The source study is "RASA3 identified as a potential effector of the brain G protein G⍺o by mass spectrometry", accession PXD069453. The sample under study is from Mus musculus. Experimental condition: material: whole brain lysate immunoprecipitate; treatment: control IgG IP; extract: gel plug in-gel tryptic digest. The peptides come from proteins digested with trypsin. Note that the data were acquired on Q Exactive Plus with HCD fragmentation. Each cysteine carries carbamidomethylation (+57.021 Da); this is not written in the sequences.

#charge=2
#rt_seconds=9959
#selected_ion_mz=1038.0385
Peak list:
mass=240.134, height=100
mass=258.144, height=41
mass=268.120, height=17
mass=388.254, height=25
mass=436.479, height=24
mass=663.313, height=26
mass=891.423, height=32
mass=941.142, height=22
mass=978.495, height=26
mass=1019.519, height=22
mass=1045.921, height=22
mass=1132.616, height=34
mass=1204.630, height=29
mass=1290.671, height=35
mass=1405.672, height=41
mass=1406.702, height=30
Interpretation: ASVVEALDSALKDICDQIK [90%]
PTMs: only the fixed ones
Formula: C88H151N23O32S
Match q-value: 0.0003
Source protein: Sorbin and SH3 domain-containing protein 2 (Sorbs2, Q3UTJ2)
Taxon: Mus musculus
Order not fixed by the main ion series: A1-V3, V4-D8, S9-L11, D13-I14, C15-D16, Q17-K19
Peaks accounted for:
b3-H2O	240.134
b3	258.144
y3	388.254
y5	663.313
y7	891.423
y8	1019.519
y11	1290.671